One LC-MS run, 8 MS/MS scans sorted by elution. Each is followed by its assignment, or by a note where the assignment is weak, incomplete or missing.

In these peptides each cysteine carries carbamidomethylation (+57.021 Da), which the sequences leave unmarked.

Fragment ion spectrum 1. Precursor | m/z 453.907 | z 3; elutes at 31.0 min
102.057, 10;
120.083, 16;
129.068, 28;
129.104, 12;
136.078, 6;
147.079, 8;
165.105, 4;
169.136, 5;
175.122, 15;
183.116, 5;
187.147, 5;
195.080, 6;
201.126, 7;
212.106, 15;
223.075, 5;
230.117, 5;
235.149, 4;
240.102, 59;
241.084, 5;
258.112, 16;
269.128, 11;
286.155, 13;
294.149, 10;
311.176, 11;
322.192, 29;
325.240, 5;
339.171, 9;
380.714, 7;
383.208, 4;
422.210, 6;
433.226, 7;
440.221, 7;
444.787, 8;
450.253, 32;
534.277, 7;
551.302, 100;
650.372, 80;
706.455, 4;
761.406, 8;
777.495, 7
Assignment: FQQDTVLQHSR via the M+1 peak
Probability correct: 25%
Alternatives: none close
Assigned peaks:
102.057, 10 = ?;
120.083, 16 = F immonium;
129.068, 28 = ?;
129.104, 12 = ?;
136.078, 6 = ?;
147.079, 8 = ?;
165.105, 4 = ?;
169.136, 5 = ?;
175.122, 15 = y1;
183.116, 5 = ?;
187.147, 5 = ?;
195.080, 6 = ?;
201.126, 7 = ?;
212.106, 15 = ?;
223.075, 5 = ?;
230.117, 5 = ?;
235.149, 4 = ?;
240.102, 59 = ?;
241.084, 5 = ?;
258.112, 16 = ?;
269.128, 11 = ?;
286.155, 13 = ?;
294.149, 10 = ?;
311.176, 11 = ?;
322.192, 29 = ?;
325.240, 5 = ?;
339.171, 9 = ?;
380.714, 7 = ?;
383.208, 4 = ?;
422.210, 6 = ?;
433.226, 7 = ?;
440.221, 7 = ?;
444.787, 8 = ?;
450.253, 32 = ?;
534.277, 7 = ?;
551.302, 100 = ?;
650.372, 80 = ?;
706.455, 4 = ?;
761.406, 8 = ?;
777.495, 7 = ?

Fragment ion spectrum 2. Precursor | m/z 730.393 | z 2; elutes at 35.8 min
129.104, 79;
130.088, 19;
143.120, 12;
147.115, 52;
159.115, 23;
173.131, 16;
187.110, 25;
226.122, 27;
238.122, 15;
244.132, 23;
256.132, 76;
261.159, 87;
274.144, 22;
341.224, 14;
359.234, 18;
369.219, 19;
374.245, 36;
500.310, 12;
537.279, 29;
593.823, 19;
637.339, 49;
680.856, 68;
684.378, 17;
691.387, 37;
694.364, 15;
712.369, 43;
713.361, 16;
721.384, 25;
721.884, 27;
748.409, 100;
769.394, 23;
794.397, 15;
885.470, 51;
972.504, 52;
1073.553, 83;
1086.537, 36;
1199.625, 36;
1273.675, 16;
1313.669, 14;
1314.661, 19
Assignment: VSSITSHGPGYLNK
Probability correct: 99%
Alternatives: none close
Chemical formula: C64H102N18O21 | Bonds covered: 11 of 13
Assigned peaks:
129.104, 79 = y1-H2O;
130.088, 19 = y1-NH3;
143.120, 12 = ?;
147.115, 52 = y1;
159.115, 23 = a2;
173.131, 16 = ?;
187.110, 25 = b2;
226.122, 27 = ?;
238.122, 15 = ?;
244.132, 23 = y2-NH3;
256.132, 76 = b3-H2O;
261.159, 87 = y2;
274.144, 22 = b3;
341.224, 14 = ?;
359.234, 18 = ?;
369.219, 19 = b4-H2O;
374.245, 36 = y3;
500.310, 12 = ?;
537.279, 29 = y10²⁺;
593.823, 19 = y11²⁺;
637.339, 49 = y12²⁺;
680.856, 68 = y13²⁺;
684.378, 17 = a7;
691.387, 37 = y6;
694.364, 15 = b7-H2O;
712.369, 43 = b7;
713.361, 16 = ?;
721.384, 25 = prec-H2O²⁺;
721.884, 27 = prec-NH3²⁺;
748.409, 100 = y7;
769.394, 23 = b8;
794.397, 15 = ?;
885.470, 51 = y8;
972.504, 52 = y9;
1073.553, 83 = y10;
1086.537, 36 = b11;
1199.625, 36 = b12;
1273.675, 16 = y12;
1313.669, 14 = b13;
1314.661, 19 = ?

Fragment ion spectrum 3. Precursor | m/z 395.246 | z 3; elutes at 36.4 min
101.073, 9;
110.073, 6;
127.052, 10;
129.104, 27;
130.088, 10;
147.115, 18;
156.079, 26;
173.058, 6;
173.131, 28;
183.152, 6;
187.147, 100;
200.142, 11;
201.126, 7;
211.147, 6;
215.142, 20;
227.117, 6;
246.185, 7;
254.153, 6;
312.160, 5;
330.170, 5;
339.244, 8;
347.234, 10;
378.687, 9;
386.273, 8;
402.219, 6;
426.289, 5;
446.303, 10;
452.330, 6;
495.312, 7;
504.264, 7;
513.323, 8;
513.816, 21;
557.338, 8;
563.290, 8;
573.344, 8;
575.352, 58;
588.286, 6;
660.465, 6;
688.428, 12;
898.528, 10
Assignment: RKPIIAGNWK via the M+1 peak
Probability correct: 50%
Alternatives: none close
Assigned peaks:
101.073, 9 = ?;
110.073, 6 = ?;
127.052, 10 = ?;
129.104, 27 = ?;
130.088, 10 = y1-NH3;
147.115, 18 = y1;
156.079, 26 = ?;
173.058, 6 = ?;
173.131, 28 = ?;
183.152, 6 = ?;
187.147, 100 = ?;
200.142, 11 = ?;
201.126, 7 = ?;
211.147, 6 = ?;
215.142, 20 = ?;
227.117, 6 = ?;
246.185, 7 = ?;
254.153, 6 = ?;
312.160, 5 = ?;
330.170, 5 = ?;
339.244, 8 = ?;
347.234, 10 = ?;
378.687, 9 = ?;
386.273, 8 = ?;
402.219, 6 = ?;
426.289, 5 = ?;
446.303, 10 = ?;
452.330, 6 = ?;
495.312, 7 = ?;
504.264, 7 = y4;
513.323, 8 = ?;
513.816, 21 = y9²⁺;
557.338, 8 = ?;
563.290, 8 = ?;
573.344, 8 = ?;
575.352, 58 = ?;
588.286, 6 = ?;
660.465, 6 = ?;
688.428, 12 = ?;
898.528, 10 = y8

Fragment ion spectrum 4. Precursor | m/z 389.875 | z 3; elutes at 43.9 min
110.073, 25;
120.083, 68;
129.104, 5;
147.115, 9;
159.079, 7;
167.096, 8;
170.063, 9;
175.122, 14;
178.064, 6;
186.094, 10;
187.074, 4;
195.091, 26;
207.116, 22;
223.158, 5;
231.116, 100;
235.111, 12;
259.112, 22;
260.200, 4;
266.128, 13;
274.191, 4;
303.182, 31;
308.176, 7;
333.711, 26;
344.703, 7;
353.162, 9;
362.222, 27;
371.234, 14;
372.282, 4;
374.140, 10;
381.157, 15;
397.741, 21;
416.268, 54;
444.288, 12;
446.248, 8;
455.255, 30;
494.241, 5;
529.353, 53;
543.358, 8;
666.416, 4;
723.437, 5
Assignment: [Glu->pyro-Glu]-EFDAGHILGAR
Probability correct: 70%
Alternatives: none close
Assigned peaks:
110.073, 25 = H immonium;
120.083, 68 = F immonium;
129.104, 5 = ?;
147.115, 9 = ?;
159.079, 7 = internal DA-CO;
167.096, 8 = internal GH-CO;
170.063, 9 = ?;
175.122, 14 = y1;
178.064, 6 = ?;
186.094, 10 = ?;
187.074, 4 = internal DA;
195.091, 26 = internal GH;
207.116, 22 = ?;
223.158, 5 = ?;
231.116, 100 = a2;
235.111, 12 = ?;
259.112, 22 = b2;
260.200, 4 = ?;
266.128, 13 = internal AGH;
274.191, 4 = ?;
303.182, 31 = y3;
308.176, 7 = internal GHI;
333.711, 26 = y6²⁺;
344.703, 7 = ?;
353.162, 9 = ?;
362.222, 27 = y7²⁺;
371.234, 14 = ?;
372.282, 4 = ?;
374.140, 10 = b3;
381.157, 15 = internal DAGH;
397.741, 21 = y8²⁺;
416.268, 54 = y4;
444.288, 12 = ?;
446.248, 8 = y9-H2O²⁺;
455.255, 30 = y9²⁺;
494.241, 5 = ?;
529.353, 53 = y5;
543.358, 8 = ?;
666.416, 4 = y6;
723.437, 5 = y7

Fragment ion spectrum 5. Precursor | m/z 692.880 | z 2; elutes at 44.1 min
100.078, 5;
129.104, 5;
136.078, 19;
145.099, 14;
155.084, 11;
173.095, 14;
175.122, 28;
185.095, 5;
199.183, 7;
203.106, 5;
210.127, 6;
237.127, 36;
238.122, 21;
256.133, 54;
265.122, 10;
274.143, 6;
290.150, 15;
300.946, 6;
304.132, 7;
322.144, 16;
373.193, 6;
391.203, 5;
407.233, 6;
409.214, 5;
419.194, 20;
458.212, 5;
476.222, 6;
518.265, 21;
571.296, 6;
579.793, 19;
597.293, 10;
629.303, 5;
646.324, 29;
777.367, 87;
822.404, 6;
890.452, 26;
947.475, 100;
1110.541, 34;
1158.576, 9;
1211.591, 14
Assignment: IIPTDEEVEIAR
Probability correct: 25%
Alternatives: none close
Assigned peaks:
100.078, 5 = ?;
129.104, 5 = ?;
136.078, 19 = ?;
145.099, 14 = ?;
155.084, 11 = ?;
173.095, 14 = ?;
175.122, 28 = y1;
185.095, 5 = ?;
199.183, 7 = a2;
203.106, 5 = ?;
210.127, 6 = ?;
237.127, 36 = ?;
238.122, 21 = ?;
256.133, 54 = ?;
265.122, 10 = ?;
274.143, 6 = ?;
290.150, 15 = ?;
300.946, 6 = ?;
304.132, 7 = ?;
322.144, 16 = ?;
373.193, 6 = ?;
391.203, 5 = ?;
407.233, 6 = ?;
409.214, 5 = ?;
419.194, 20 = ?;
458.212, 5 = ?;
476.222, 6 = ?;
518.265, 21 = ?;
571.296, 6 = ?;
579.793, 19 = y10²⁺;
597.293, 10 = ?;
629.303, 5 = ?;
646.324, 29 = ?;
777.367, 87 = ?;
822.404, 6 = ?;
890.452, 26 = ?;
947.475, 100 = ?;
1110.541, 34 = ?;
1158.576, 9 = y10;
1211.591, 14 = ?

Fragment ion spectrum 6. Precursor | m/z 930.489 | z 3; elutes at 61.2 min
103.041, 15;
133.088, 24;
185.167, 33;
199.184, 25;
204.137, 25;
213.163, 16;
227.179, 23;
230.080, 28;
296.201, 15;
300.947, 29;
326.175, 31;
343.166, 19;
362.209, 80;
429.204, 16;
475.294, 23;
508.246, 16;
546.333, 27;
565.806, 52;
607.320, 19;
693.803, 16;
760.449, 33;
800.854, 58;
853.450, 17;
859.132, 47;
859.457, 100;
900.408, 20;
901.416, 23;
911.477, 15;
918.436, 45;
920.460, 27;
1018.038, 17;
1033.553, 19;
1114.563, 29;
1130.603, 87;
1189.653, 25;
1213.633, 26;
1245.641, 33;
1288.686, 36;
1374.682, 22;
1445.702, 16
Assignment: LISEETNMP[Oxidation]VVIAEDPLDCVAIGTGK via the M+2 peak
Probability correct: 65%
Alternatives: LISEETNM[Oxidation]PVVIAEDPLDCVAIGTGK via the M+2 peak (25%)
Localization is not certain.
From protein: Cell shape-determining protein MreB (mreB, A0A1D2KDI7)
Assigned peaks (best match):
103.041, 15 = ?;
133.088, 24 = ?;
185.167, 33 = internal VI-CO;
199.184, 25 = a2;
204.137, 25 = y2;
213.163, 16 = internal VI;
227.179, 23 = b2;
230.080, 28 = ?;
296.201, 15 = b3-H2O;
300.947, 29 = ?;
326.175, 31 = internal DPL;
343.166, 19 = ?;
362.209, 80 = y4;
429.204, 16 = internal IAED;
475.294, 23 = y5;
508.246, 16 = ?;
546.333, 27 = y6;
565.806, 52 = y11²⁺;
607.320, 19 = ?;
693.803, 16 = ?;
760.449, 33 = ?;
800.854, 58 = ?;
853.450, 17 = ?;
859.132, 47 = ?;
859.457, 100 = ?;
900.408, 20 = ?;
901.416, 23 = b8-NH3;
911.477, 15 = ?;
918.436, 45 = b8;
920.460, 27 = y9;
1018.038, 17 = ?;
1033.553, 19 = y10;
1114.563, 29 = ?;
1130.603, 87 = y11;
1189.653, 25 = ?;
1213.633, 26 = ?;
1245.641, 33 = y12;
1288.686, 36 = ?;
1374.682, 22 = y13;
1445.702, 16 = ?

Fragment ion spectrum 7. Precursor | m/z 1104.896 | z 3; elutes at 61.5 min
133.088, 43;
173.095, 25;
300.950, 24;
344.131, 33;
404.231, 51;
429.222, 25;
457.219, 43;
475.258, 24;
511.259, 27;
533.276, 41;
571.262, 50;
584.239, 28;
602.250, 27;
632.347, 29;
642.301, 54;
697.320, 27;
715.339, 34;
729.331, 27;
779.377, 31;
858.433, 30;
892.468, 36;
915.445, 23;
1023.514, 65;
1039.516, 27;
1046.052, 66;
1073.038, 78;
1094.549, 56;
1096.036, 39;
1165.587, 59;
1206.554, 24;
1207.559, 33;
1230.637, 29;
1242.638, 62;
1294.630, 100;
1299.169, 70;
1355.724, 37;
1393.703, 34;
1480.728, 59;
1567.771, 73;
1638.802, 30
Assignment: TADGEQIIDVDEVIVNHGYEIDNALIEQAK via the M+1 peak
Probability correct: 60%
Alternatives: none close
Assigned peaks:
133.088, 43 = ?;
173.095, 25 = b2;
300.950, 24 = ?;
344.131, 33 = ?;
404.231, 51 = ?;
429.222, 25 = ?;
457.219, 43 = ?;
475.258, 24 = y4;
511.259, 27 = ?;
533.276, 41 = ?;
571.262, 50 = ?;
584.239, 28 = b6-H2O;
602.250, 27 = b6;
632.347, 29 = ?;
642.301, 54 = ?;
697.320, 27 = b7-H2O;
715.339, 34 = b7;
729.331, 27 = ?;
779.377, 31 = ?;
858.433, 30 = ?;
892.468, 36 = ?;
915.445, 23 = ?;
1023.514, 65 = ?;
1039.516, 27 = ?;
1046.052, 66 = ?;
1073.038, 78 = ?;
1094.549, 56 = ?;
1096.036, 39 = ?;
1165.587, 59 = ?;
1206.554, 24 = ?;
1207.559, 33 = ?;
1230.637, 29 = ?;
1242.638, 62 = y22²⁺;
1294.630, 100 = ?;
1299.169, 70 = y23²⁺;
1355.724, 37 = y24²⁺;
1393.703, 34 = ?;
1480.728, 59 = b14-H2O;
1567.771, 73 = ?;
1638.802, 30 = ?

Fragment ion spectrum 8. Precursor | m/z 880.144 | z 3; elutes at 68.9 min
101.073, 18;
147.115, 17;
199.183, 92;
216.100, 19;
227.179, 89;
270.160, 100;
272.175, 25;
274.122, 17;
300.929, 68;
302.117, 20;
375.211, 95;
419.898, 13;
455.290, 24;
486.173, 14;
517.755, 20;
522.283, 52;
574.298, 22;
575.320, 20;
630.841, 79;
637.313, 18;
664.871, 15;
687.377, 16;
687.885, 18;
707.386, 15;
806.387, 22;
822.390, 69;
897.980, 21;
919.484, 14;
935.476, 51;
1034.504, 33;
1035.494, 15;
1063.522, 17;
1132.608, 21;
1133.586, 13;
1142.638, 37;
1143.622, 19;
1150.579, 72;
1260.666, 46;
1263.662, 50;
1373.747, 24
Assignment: IILDPHTEVNQILSQINADFPMK via the M+2 peak
Probability correct: 99%
Alternatives: none close
Chemical formula: C118H190N30O36S | Bonds covered: 14 of 22 | From protein: HD domain-containing protein (ywfO, A0A1D2L269)
Assigned peaks:
101.073, 18 = Q immonium;
147.115, 17 = y1;
199.183, 92 = a2;
216.100, 19 = internal SQ;
227.179, 89 = b2;
270.160, 100 = ?;
272.175, 25 = ?;
274.122, 17 = ?;
300.929, 68 = ?;
302.117, 20 = ?;
375.211, 95 = y3;
419.898, 13 = ?;
455.290, 24 = b4;
486.173, 14 = ?;
517.755, 20 = ?;
522.283, 52 = y4;
574.298, 22 = ?;
575.320, 20 = ?;
630.841, 79 = b11²⁺;
637.313, 18 = y5;
664.871, 15 = ?;
687.377, 16 = b12²⁺;
687.885, 18 = b12²⁺ iso1;
707.386, 15 = ?;
806.387, 22 = ?;
822.390, 69 = y7;
897.980, 21 = ?;
919.484, 14 = b8;
935.476, 51 = y8;
1034.504, 33 = y18-NH3²⁺;
1035.494, 15 = ?;
1063.522, 17 = y9;
1132.608, 21 = b10;
1133.586, 13 = ?;
1142.638, 37 = ?;
1143.622, 19 = ?;
1150.579, 72 = y10;
1260.666, 46 = b11;
1263.662, 50 = y11;
1373.747, 24 = b12

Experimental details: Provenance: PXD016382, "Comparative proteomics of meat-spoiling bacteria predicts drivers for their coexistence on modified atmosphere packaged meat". Sample conditions: material: bacterial cells; medium: meat simulation medium; time: exponential growth phase. The proteins had been digested by trypsin. MS instrument: Q Exactive HF-X | fragmentation: HCD.